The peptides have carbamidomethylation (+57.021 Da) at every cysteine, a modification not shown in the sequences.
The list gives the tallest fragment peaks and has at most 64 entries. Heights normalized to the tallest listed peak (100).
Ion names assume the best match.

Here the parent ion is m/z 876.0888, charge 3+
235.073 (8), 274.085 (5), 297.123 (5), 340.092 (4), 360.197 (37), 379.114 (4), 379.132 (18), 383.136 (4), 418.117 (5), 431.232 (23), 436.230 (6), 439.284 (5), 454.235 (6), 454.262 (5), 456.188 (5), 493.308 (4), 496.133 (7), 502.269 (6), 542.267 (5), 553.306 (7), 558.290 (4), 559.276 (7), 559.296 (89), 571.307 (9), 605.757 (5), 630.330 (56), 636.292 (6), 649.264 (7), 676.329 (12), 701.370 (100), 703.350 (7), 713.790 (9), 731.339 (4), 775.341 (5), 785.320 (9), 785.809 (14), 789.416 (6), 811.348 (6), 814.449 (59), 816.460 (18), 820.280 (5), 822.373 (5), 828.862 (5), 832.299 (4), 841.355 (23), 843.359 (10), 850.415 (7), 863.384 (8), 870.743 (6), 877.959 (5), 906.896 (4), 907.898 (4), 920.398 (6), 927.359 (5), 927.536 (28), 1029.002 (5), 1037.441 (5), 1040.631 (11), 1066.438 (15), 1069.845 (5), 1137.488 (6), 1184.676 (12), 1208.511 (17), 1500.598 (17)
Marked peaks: 360.20 (y3 +GQR), 431.23 (y4 +A), 502.27 (y5 +A), 559.30 (y6 +G), 630.33 (y7 +A), 701.37 (y8 +A), 814.45 (y9 +L), 927.54 (y10 +L), 1040.63 (y11 +L), 1184.68 (y13 +GS), 571.31 (b6), 731.34 (b7 +C), 1066.44 (b10 +MGM(+15.99)), 1137.49 (b11 +A), 1208.51 (b12 +A), 542.27 (y6-NH3), 454.24 (b5-H2O), 553.31 (b6-H2O), 235.07 (internal-SM(+15.99)), 496.13 (internal-CMGM(+15.99))
Possible peptides:
- SPVSTVCMGM(+15.99)AASM(+15.99)GSLLLAAGAAGQR - weak, 55%
- SPVSTVCM(+15.99)GMAASM(+15.99)GSLLLAAGAAGQR - weak, 40%
Same sequence; the site is what is uncertain.
Protein: ATP-dependent Clp protease proteolytic subunit (clpP, B8GX16)
Organism: Caulobacter vibrioides

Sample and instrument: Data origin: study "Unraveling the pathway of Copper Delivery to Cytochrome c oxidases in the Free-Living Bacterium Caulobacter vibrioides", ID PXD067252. The sample comes from Caulobacter vibrioides NA1000. Enzyme: trypsin. The instrument in this experiment was timsTOF Pro.